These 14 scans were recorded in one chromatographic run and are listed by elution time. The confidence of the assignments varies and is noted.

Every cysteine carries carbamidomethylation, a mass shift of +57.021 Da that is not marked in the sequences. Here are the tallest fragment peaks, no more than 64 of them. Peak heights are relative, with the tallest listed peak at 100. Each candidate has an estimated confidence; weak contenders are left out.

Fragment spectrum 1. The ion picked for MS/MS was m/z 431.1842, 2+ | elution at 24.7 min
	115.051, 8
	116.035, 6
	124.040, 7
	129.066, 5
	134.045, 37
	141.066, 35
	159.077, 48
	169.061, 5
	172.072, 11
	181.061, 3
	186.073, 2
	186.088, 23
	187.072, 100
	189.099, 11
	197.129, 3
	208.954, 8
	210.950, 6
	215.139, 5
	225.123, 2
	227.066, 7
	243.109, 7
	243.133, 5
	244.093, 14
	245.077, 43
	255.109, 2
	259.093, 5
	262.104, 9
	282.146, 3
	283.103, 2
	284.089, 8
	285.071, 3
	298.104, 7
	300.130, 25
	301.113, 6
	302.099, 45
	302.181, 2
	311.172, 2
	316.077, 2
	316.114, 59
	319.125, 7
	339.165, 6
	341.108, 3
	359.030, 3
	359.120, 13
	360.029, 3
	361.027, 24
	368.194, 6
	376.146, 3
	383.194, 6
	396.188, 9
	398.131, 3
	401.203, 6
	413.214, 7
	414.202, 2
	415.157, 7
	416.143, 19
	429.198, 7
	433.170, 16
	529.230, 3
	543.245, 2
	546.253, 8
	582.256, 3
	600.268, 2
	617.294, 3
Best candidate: GEELGGGQD, 99%
Interpreted peaks: 187.072 is b2, 316.114 is b3, 159.077 is a2, 302.099 is y3-NH3, 245.077 is y2-NH3, 134.045 is y1, 300.130 is int GGGQ, 186.088 is int GQ, 416.143 is y5-NH3, 433.170 is y5, 244.093 is y2-H2O, 359.120 is y4-NH3, 172.072 is int GGG, 262.104 is y2, 546.253 is y6, 115.051 is int GG, 415.157 is y5-H2O, 243.109 is int GGQ, 429.198 is b4, 298.104 is b3-H2O, 319.125 is y3, 301.113 is y3-H2O, 116.035 is y1-H2O, 401.203 is a4, 169.061 is b2-H2O, 259.093 is int EE, 243.133 is int EL, 215.139 is int EL-CO, 582.256 is b7-H2O, 529.230 is y6-NH3, 376.146 is y4, 225.123 is int EL-H2O, 600.268 is b7, 543.245 is b6

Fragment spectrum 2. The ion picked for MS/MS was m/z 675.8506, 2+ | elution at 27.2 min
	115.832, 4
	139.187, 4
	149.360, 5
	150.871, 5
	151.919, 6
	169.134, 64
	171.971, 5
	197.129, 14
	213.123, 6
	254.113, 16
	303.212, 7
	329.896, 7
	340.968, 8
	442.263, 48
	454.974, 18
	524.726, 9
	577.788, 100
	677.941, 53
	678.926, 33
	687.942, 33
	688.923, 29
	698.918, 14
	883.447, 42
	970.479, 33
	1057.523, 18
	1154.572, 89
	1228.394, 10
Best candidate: PVPSSPSQEPPTK, 90%
Interpreted peaks: 577.788 is y11²⁺, 1154.572 is y11, 169.134 is a2, 442.263 is y4, 883.447 is y8, 970.479 is y9, 1057.523 is y10, 197.129 is b2

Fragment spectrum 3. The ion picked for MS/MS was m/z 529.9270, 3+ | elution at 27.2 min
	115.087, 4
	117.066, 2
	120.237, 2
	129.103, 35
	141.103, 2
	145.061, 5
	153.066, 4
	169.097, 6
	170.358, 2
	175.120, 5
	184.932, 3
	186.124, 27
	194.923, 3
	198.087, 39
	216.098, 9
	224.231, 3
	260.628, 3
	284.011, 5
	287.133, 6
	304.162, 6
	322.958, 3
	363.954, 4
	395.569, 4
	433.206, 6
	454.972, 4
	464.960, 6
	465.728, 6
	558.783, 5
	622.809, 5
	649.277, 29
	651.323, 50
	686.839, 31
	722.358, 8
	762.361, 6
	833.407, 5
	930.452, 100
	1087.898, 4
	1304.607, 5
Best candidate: GSAAGEGKPALSEEER, 99%
Interpreted peaks: 930.452 is y8, 651.323 is y12²⁺, 198.087 is b3-H2O, 686.839 is y13²⁺, 649.277 is y5, 186.124 is int GK, 216.098 is b3, 722.358 is y14²⁺, 433.206 is y3, 304.162 is y2, 465.728 is y8²⁺, 762.361 is y6, 169.097 is int PA, 287.133 is b4, 175.120 is y1, 145.061 is b2, 833.407 is y7, 622.809 is y11²⁺, 117.066 is a2, 141.103 is int PA-CO

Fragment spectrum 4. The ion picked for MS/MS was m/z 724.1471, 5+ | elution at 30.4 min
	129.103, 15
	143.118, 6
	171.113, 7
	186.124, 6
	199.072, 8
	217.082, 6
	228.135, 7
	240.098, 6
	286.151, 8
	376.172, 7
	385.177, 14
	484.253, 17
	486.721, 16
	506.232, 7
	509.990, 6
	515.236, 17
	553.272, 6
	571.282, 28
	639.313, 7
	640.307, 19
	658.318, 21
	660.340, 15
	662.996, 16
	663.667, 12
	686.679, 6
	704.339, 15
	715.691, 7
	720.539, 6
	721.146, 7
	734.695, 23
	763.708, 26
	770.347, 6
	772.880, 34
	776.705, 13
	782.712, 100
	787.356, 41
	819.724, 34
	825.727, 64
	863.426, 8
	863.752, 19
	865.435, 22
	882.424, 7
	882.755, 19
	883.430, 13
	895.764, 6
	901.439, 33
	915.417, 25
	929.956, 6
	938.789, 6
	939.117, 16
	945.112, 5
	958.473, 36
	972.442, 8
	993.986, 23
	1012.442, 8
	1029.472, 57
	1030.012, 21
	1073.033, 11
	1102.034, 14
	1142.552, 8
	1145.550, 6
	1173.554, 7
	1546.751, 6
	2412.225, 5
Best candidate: REPTSSEQGGLEGSGSAAGEGKPALSEEERQEQTK, 99%
Interpreted peaks: 782.712 is y23³⁺, 825.727 is y24³⁺, 1029.472 is b10, 787.356 is b7, 958.473 is y17²⁺, 772.880 is y13²⁺, 901.439 is y27³⁺, 571.282 is b5, 763.708 is y22³⁺, 915.417 is b8, 734.695 is y21³⁺, 993.986 is y18²⁺, 865.435 is y15²⁺, 658.318 is b6, 882.755 is y26³⁺+i, 640.307 is b6-H2O, 863.752 is y25³⁺+i, 515.236 is b10²⁺, 484.253 is b4, 486.721 is b9²⁺, 662.996 is y18³⁺, 129.103 is y1-H2O, 385.177 is b7-H2O²⁺, 1073.033 is y20²⁺, 199.072 is int SE-H2O, 286.151 is b2, 863.426 is y25³⁺, 1142.552 is b11, 1012.442 is b10-NH3, 972.442 is b9, 882.424 is y26³⁺, 715.691 is y20³⁺, 228.135 is int GGL, 171.113 is int GL, 506.232 is b10-H2O²⁺, 1173.554 is y23²⁺, 639.313 is y17³⁺, 143.118 is int GL-CO, 217.082 is int SE, 720.539 is parent-H2O⁵⁺, 186.124 is int GK, 686.679 is y19³⁺, 929.956 is y16²⁺, 553.272 is b5-H2O

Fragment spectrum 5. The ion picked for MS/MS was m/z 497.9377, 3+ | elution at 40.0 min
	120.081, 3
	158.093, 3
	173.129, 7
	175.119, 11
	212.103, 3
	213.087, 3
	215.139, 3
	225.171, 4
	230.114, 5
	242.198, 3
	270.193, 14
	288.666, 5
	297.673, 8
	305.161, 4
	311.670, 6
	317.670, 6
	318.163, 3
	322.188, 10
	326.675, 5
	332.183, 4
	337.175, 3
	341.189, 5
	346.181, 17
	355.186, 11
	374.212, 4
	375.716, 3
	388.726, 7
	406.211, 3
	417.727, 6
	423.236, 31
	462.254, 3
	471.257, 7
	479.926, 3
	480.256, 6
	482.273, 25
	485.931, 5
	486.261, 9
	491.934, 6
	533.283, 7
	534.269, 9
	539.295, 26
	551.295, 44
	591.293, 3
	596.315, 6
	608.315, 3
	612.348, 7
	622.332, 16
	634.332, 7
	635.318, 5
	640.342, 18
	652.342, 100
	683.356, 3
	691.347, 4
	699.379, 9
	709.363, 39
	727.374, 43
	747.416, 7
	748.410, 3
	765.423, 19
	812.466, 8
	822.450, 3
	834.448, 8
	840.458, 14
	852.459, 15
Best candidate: RLPDGTSLTQTFR, 99%
Interpreted peaks: 652.342 is y5, 551.295 is y4, 727.374 is b7, 709.363 is b7-H2O, 423.236 is y3, 539.295 is b5, 482.273 is b4, 765.423 is y6, 640.342 is b6, 622.332 is b6-H2O, 852.459 is y7, 270.193 is b2, 840.458 is b8, 175.119 is y1, 355.186 is b7-H2O²⁺, 322.188 is y2, 534.269 is y4-NH3, 699.379 is a7, 812.466 is a8, 834.448 is y7-H2O, 612.348 is a6, 533.283 is y4-H2O, 471.257 is b9²⁺, 634.332 is y5-H2O, 747.416 is y6-H2O, 491.934 is parent-H2O³⁺, 317.670 is y5-H2O²⁺, 417.727 is y7-H2O²⁺, 311.670 is b6-H2O²⁺, 326.675 is y5²⁺, 230.114 is int TQ, 635.318 is y5-NH3, 305.161 is y2-NH3, 374.212 is y6-H2O²⁺, 462.254 is b9-H2O²⁺, 406.211 is y3-NH3, 212.103 is int TQ-H2O, 318.163 is y5-NH3²⁺, 120.081 is imm F, 822.450 is b8-H2O, 213.087 is int PD, 158.093 is y1-NH3, 242.198 is a2, 215.139 is int LT

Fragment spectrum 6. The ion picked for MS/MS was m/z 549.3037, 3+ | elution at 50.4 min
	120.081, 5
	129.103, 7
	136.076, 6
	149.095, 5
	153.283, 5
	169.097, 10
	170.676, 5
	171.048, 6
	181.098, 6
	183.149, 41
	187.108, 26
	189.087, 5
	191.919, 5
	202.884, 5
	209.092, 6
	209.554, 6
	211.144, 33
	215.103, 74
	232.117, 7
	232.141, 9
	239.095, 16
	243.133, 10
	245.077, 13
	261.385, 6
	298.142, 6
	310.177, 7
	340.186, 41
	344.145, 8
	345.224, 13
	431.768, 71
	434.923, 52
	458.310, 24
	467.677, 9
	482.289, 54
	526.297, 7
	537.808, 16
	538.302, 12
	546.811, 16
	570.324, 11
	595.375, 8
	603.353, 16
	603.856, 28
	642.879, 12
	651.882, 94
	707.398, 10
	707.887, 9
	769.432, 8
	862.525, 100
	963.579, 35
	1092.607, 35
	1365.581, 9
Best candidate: VDEPLETPLGHILGR, 99%
Interpreted peaks: 862.525 is y8, 651.882 is y12²⁺, 215.103 is b2, 431.768 is y8²⁺, 482.289 is y9²⁺, 434.923 is y12³⁺, 340.186 is int EPL, 183.149 is int PL-CO, 1092.607 is y10, 963.579 is y9, 211.144 is int PL, 187.108 is a2, 458.310 is y4, 603.353 is y11²⁺, 537.808 is y10-H2O²⁺, 546.811 is y10²⁺, 245.077 is int DE, 345.224 is y3, 642.879 is y12-H2O²⁺, 538.302 is y10-NH3²⁺, 243.133 is int LE, 707.398 is y13-H2O²⁺, 707.887 is b13²⁺, 232.141 is y2, 344.145 is b3

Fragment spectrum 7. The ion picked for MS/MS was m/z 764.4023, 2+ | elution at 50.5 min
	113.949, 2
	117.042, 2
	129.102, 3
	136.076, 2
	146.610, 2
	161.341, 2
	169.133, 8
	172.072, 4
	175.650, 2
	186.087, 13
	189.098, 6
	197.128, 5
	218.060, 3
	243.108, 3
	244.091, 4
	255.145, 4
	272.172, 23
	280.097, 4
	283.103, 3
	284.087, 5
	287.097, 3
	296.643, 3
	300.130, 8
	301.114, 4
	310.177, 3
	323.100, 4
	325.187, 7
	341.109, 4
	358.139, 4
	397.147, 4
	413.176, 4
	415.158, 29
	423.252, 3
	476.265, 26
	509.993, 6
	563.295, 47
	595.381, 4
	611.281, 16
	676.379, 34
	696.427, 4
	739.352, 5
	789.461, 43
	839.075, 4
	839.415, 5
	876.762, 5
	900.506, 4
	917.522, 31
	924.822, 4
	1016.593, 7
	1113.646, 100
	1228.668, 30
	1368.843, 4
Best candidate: GGGQDPVQLLSGFPR, 99%
Interpreted peaks: 1113.646 is y10, 563.295 is y5, 789.461 is y7, 676.379 is y6, 917.522 is y8, 1228.668 is y11, 415.158 is b5, 476.265 is y4, 272.172 is y2, 611.281 is b7, 186.087 is int GQ, 169.133 is int PV-CO, 300.130 is b4, 325.187 is int PVQ, 1016.593 is y9, 197.128 is int PV, 397.147 is b5-H2O, 244.091 is int QD, 172.072 is b3, 301.114 is int GQD, 358.139 is int GGQD, 255.145 is y2-NH3, 243.108 is int GGQ, 283.103 is b4-NH3

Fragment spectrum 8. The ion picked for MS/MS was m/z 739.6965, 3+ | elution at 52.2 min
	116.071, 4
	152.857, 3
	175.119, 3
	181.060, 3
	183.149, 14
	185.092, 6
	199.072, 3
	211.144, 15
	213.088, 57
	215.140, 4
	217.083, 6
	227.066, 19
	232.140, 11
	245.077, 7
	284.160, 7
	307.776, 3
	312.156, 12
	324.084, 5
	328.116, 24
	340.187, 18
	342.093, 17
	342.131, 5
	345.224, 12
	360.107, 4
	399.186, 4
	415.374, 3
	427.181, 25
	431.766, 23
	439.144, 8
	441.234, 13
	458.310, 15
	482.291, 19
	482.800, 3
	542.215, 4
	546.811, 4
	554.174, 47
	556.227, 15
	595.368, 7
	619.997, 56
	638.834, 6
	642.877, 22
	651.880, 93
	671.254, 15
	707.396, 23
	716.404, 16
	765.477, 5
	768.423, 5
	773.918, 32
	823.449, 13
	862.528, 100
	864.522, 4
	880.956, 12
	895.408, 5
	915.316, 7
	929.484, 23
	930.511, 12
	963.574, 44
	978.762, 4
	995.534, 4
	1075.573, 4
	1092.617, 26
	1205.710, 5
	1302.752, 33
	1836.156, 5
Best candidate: EDDPDVDEPLETPLGHILGR, 99%
Interpreted peaks: 862.528 is y8, 651.880 is y12²⁺, 213.088 is int DP, 619.997 is y17³⁺, 554.174 is b5-H2O, 963.574 is y9, 1302.752 is y12, 773.918 is y14²⁺, 1092.617 is y10, 427.181 is int DPDV, 328.116 is int DDP, 707.396 is y13-H2O²⁺, 929.484 is y17²⁺, 431.766 is y8²⁺, 642.877 is y12-H2O²⁺, 227.066 is b2-H2O, 482.291 is y9²⁺, 340.187 is int EPL, 342.093 is b3-H2O, 716.404 is y13²⁺, 556.227 is int PDVDE, 671.254 is b6, 211.144 is int PL, 458.310 is y4, 183.149 is int PL-CO, 823.449 is y15²⁺, 441.234 is int PLET, 312.156 is int PDV, 880.956 is y16²⁺, 345.224 is y3, 232.140 is y2, 439.144 is b4-H2O, 245.077 is b2, 595.368 is y5, 915.316 is b8, 217.083 is a2, 185.092 is int DP-CO, 1205.710 is y11, 765.477 is y7, 342.131 is int DEP, 546.811 is y10²⁺, 360.107 is b3, 175.119 is y1

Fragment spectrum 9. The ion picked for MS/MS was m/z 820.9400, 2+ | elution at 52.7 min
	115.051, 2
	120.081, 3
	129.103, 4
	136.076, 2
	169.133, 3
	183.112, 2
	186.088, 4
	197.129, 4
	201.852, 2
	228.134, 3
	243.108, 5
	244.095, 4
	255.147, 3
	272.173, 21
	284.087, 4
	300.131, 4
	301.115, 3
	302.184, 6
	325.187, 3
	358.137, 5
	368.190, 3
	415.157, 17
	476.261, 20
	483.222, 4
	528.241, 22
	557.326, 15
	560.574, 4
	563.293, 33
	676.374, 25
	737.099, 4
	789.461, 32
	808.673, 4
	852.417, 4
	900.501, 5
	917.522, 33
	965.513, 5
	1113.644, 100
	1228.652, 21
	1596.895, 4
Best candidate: LGGGQDPVQLLSGFPR, 90%
Interpreted peaks: 1113.644 is y10, 563.293 is y5, 917.522 is y8, 789.461 is y7, 676.374 is y6, 528.241 is b6, 1228.652 is y11, 272.173 is y2, 476.261 is y4, 557.326 is y10²⁺, 358.137 is int GGQD, 965.513 is b10, 900.501 is y8-NH3, 243.108 is int GGQ, 186.088 is int GQ, 244.095 is int QD, 197.129 is int PV, 852.417 is b9, 300.131 is int GGGQ, 169.133 is int PV-CO, 325.187 is int PVQ, 301.115 is int GQD, 228.134 is b3, 120.081 is imm F, 255.147 is y2-NH3, 115.051 is int GG

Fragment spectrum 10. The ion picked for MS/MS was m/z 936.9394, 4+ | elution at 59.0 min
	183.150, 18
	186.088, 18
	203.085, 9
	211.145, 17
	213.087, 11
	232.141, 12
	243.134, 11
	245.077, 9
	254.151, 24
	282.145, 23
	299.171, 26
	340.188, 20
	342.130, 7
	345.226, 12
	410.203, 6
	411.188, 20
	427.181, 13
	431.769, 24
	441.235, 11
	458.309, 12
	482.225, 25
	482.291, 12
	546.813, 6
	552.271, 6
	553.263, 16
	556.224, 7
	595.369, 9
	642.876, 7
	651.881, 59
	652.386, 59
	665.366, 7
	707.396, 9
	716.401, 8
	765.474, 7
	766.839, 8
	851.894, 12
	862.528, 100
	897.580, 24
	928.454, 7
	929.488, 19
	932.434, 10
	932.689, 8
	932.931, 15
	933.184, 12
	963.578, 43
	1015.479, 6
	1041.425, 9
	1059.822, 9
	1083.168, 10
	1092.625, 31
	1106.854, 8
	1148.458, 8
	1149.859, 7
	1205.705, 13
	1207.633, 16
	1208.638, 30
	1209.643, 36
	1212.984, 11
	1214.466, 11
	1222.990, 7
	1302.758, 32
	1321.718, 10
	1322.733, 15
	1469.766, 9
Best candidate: QGIEAAMDWLM[+15.9949]EHEDDPDVDEPLETPLGHILGR, 65% or QGIEAAM[+15.9949]DWLMEHEDDPDVDEPLETPLGHILGR, 35%
The peaks do not settle the modification site.
Interpreted peaks for the leading candidate: 862.528 is y8, 652.386 is y6, 651.881 is y12²⁺, 963.578 is y9, 1302.758 is y12, 1092.625 is y10, 299.171 is b3, 482.225 is b5-NH3, 431.769 is y8²⁺, 282.145 is b3-NH3, 340.188 is int EPL, 411.188 is b4-NH3, 929.488 is y17²⁺, 183.150 is int PL-CO, 186.088 is b2, 211.145 is int PL, 553.263 is b6-NH3, 932.931 is parent-NH3⁴⁺+i, 427.181 is int DPDV, 1205.705 is y11, 232.141 is y2, 933.184 is parent-NH3⁴⁺+2i, 458.309 is y4, 345.226 is y3, 482.291 is y9²⁺, 1212.984 is b21-H2O²⁺, 441.235 is int PLET, 243.134 is int IE, 213.087 is int DP, 932.434 is parent-H2O⁴⁺, 707.396 is y13-H2O²⁺, 1041.425 is b18-H2O²⁺, 595.369 is y5, 203.085 is int AM, 245.077 is int ED, 1148.458 is b20-H2O²⁺, 932.689 is parent-NH3⁴⁺, 716.401 is y13²⁺, 556.224 is int PDVDE, 342.130 is int DEP, 642.876 is y12-H2O²⁺, 765.474 is y7, 1015.479 is y26³⁺, 410.203 is b4-H2O, 546.813 is y10²⁺

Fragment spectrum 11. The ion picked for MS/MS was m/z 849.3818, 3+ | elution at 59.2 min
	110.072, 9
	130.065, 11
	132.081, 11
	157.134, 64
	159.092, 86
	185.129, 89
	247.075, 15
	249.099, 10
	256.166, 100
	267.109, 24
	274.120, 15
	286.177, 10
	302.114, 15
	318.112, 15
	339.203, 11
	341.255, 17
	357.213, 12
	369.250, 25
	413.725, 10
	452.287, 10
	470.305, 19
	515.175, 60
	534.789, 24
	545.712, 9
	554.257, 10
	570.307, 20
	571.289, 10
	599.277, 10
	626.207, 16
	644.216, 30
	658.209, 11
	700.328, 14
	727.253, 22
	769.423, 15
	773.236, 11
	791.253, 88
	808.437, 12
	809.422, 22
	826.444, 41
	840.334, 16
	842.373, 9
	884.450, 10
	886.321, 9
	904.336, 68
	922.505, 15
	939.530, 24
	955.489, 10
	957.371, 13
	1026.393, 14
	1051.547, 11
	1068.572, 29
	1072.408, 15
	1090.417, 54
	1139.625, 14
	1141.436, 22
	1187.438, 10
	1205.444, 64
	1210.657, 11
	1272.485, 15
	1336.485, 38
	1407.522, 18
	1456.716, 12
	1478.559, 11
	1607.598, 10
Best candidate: ALALTGNQGIEAAMDWLM[+15.9949]EHEDD, 99%
Interpreted peaks: 256.166 is b3, 185.129 is b2, 791.253 is y6, 159.092 is imm W, 904.336 is y7, 157.134 is a2, 1205.444 is y9, 515.175 is y4, 1090.417 is y8, 826.444 is b9, 1336.485 is y10, 644.216 is y5, 1068.572 is b11, 369.250 is b4, 267.109 is int EH, 939.530 is b10, 727.253 is y6-CH4SO, 809.422 is b9-NH3, 1407.522 is y11, 341.255 is a4, 626.207 is y5-H2O, 840.334 is y7-CH4SO, 769.423 is b8, 1272.485 is y10-CH4SO, 1072.408 is y8-H2O, 247.075 is int MD, 318.112 is int AMD, 922.505 is b10-NH3, 302.114 is int DW, 274.120 is int DW-CO, 1456.716 is b15, 808.437 is b9-H2O, 773.236 is y6-H2O, 1478.559 is y12, 1051.547 is b11-NH3, 1187.438 is y9-H2O, 249.099 is int EH-H2O, 452.287 is b5-H2O, 1607.598 is y13, 286.177 is int ALT, 110.072 is imm H, 545.712 is y8²⁺, 886.321 is y7-H2O

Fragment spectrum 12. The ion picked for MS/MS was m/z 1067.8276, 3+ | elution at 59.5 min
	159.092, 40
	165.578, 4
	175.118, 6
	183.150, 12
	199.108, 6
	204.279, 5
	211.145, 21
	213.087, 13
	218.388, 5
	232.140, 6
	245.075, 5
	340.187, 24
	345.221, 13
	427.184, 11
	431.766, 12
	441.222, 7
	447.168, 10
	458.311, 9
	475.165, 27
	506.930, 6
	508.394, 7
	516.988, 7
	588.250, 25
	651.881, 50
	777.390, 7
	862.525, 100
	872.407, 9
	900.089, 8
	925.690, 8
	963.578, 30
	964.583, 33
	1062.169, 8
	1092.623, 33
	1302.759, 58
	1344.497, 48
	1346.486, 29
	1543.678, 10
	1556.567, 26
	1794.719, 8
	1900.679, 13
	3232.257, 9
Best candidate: [+42.0106]-MDWLMEHEDDPDVDEPLETPLGHILGR, 90%
Interpreted peaks: 862.525 is y8, 1302.759 is y12, 651.881 is y12²⁺, 1344.497 is b10, 159.092 is imm W, 1092.623 is y10, 964.583 is y9+i, 963.578 is y9, 475.165 is b3, 1556.567 is b12, 588.250 is b4, 340.187 is int EPL, 211.145 is int PL, 345.221 is y3, 213.087 is int DP, 183.150 is int PL-CO, 431.766 is y8²⁺, 427.184 is int DPDV, 447.168 is a3, 458.311 is y4, 175.118 is y1, 232.140 is y2, 199.108 is int TP, 245.075 is int ED

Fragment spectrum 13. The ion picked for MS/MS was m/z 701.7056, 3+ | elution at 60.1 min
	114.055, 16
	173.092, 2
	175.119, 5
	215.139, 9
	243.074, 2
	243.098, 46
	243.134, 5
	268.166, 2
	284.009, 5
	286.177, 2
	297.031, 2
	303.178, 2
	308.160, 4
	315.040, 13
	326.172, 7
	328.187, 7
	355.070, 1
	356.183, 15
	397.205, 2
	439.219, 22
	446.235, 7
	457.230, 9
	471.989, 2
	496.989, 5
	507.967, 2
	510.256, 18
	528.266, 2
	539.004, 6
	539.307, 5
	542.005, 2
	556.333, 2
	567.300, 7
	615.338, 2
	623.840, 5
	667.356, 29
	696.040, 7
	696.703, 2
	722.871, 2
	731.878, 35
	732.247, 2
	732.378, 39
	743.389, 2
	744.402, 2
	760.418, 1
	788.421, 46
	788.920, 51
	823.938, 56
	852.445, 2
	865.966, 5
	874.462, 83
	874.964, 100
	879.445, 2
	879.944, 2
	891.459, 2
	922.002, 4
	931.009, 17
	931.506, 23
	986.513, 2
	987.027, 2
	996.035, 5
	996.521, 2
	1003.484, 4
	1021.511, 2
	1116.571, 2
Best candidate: [+42.0106]-AELTALESLIEMGFPRGRA, 99%
Interpreted peaks: 874.964 is y16²⁺+i, 874.462 is y16²⁺, 823.938 is y15²⁺, 788.920 is y14²⁺+i, 243.098 is b2, 788.421 is y14²⁺, 732.378 is y13²⁺+i, 731.878 is y13²⁺, 667.356 is y12²⁺, 931.506 is y17²⁺+i, 439.219 is b4-H2O, 510.256 is b5-H2O, 931.009 is y17²⁺, 114.055 is b1, 356.183 is b3, 215.139 is int LT, 457.230 is b4, 446.235 is y8²⁺, 328.187 is a3, 567.300 is y10²⁺, 623.840 is y11²⁺, 243.134 is int EL, 539.307 is y5-NH3, 1003.484 is y9-NH3, 922.002 is y17-H2O²⁺, 722.871 is y13-H2O²⁺, 743.389 is y7-NH3, 303.178 is y3, 891.459 is y8, 1116.571 is y10-NH3, 986.513 is y18-H2O²⁺, 268.166 is int LTA-H2O, 556.333 is y5, 528.266 is b5, 286.177 is int LTA, 173.092 is int TA, 760.418 is y7

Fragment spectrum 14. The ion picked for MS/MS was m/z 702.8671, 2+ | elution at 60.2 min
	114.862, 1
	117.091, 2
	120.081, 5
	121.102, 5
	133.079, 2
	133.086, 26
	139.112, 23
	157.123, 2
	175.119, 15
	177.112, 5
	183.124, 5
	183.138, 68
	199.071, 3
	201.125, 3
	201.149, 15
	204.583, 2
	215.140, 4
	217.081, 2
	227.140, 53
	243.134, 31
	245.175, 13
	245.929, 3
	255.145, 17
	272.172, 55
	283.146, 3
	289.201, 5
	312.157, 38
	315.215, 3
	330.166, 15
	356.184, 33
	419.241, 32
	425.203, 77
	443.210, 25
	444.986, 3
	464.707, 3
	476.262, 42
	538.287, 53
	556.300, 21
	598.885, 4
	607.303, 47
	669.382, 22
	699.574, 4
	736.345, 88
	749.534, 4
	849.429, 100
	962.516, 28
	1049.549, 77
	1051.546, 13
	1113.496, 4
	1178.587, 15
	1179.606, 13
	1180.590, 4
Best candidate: [+42.0106]-ALESLIEMGFPR, 99%
Interpreted peaks: 849.429 is y7, 736.345 is y6, 425.203 is b4-H2O, 1049.549 is y9, 272.172 is y2, 227.140 is b2, 538.287 is b5-H2O, 607.303 is y5, 476.262 is y4, 312.157 is int LES-H2O, 356.184 is b3, 419.241 is y3, 243.134 is int LE, 962.516 is y8, 443.210 is b4, 669.382 is b6, 556.300 is b5, 255.145 is y2-NH3, 1178.587 is y10, 330.166 is int LES, 175.119 is y1, 120.081 is imm F, 215.140 is int LE-CO, 199.071 is int ES-H2O, 201.125 is int SL, 217.081 is int ES

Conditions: Taxon: Homo sapiens. Fragmented by HCD.